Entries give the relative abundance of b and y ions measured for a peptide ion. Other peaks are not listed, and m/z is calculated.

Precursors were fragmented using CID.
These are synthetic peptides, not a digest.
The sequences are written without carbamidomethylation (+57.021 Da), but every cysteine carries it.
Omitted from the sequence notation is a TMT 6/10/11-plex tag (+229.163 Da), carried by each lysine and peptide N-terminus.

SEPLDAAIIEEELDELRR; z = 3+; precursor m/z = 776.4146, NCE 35
[287.177:81] "y4 2+"
[317.202:12] "b1"
[331.220:8] "y2"
[344.690:8] "y5 2+"
[401.233:15] "y6 2+"
[444.304:12] "y3"
[446.245:54] "b2"
[465.754:23] "y7 2+"
[530.275:27] "y8 2+"
[543.298:12] "b3"
[573.347:31] "y4"
[594.796:12] "y9 2+"
[651.338:31] "y10 2+"
[656.382:27] "b4"
[688.374:15] "y5"
[707.880:12] "y11 2+"
[743.399:19] "y12 2+"
[771.409:27] "b5"
[778.918:4] "y13 2+"
[801.458:8] "y6"
[836.431:8] "y14 2+"
[842.446:19] "b6"
[892.973:12] "y15 2+"
[913.483:92] "b7"
[930.500:12] "y7"
[941.499:100] "y16 2+"
[1006.021:15] "y17 2+"
[1026.567:65] "b8"
[1059.543:8] "y8"
[1077.062:96] "b17 2+"
[1139.651:23] "b9"
[1188.585:8] "y9"
[1268.694:8] "b10"
[1397.736:19] "b11"
[1526.779:8] "b12"
[1639.863:4] "b13"
[1754.890:50] "b14"

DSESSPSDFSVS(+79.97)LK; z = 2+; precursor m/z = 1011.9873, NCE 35
[345.197:8] "b1"
[376.276:26] "y1"
[432.229:3] "b2"
[489.360:16] "y2"
[552.781:2] "y7 2+"
[561.272:10] "b3"
[644.823:5] "y9 2+"
[648.304:6] "b4"
[656.358:8] "y3"
[688.339:5] "y10 2+"
[731.855:5] "y11 2+"
[735.336:16] "b5"
[755.427:4] "y4"
[796.376:5] "y12 2+"
[832.389:7] "b6"
[839.892:17] "y13 2+"
[842.459:8] "y5"
[919.421:16] "b7"
[989.527:100] "y6"
[1034.448:35] "b8"
[1104.554:3] "y7"
[1181.516:8] "b9"
[1191.586:11] "y8"
[1268.548:6] "b10"
[1288.639:6] "y9"
[1367.616:6] "b11"
[1375.671:6] "y10"
[1591.745:1] "y12"
[1647.699:3] "b13"
[1678.777:5] "y13"

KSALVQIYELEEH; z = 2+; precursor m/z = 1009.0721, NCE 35
[414.162:2] "y3"
[527.246:5] "y4"
[543.358:10] "b6 2+"
[587.428:5] "b1"
[599.900:23] "b7 2+"
[656.289:3] "y5"
[674.460:2] "b2"
[681.431:8] "b8 2+"
[745.953:71] "b9 2+"
[802.495:38] "b10 2+"
[819.352:8] "y6"
[858.581:12] "b4"
[867.016:66] "b11 2+"
[931.537:100] "b12 2+"
[932.436:32] "y7"
[957.650:18] "b5"
[1060.495:3] "y8"
[1085.708:14] "b6"
[1159.563:2] "y9"
[1198.792:15] "b7"
[1272.647:1] "y10"
[1343.684:1] "y11"
[1361.856:8] "b8"
[1430.716:2] "y12"
[1490.898:11] "b9"
[1603.982:7] "b10"
[1733.025:6] "b11"
[1862.068:9] "b12"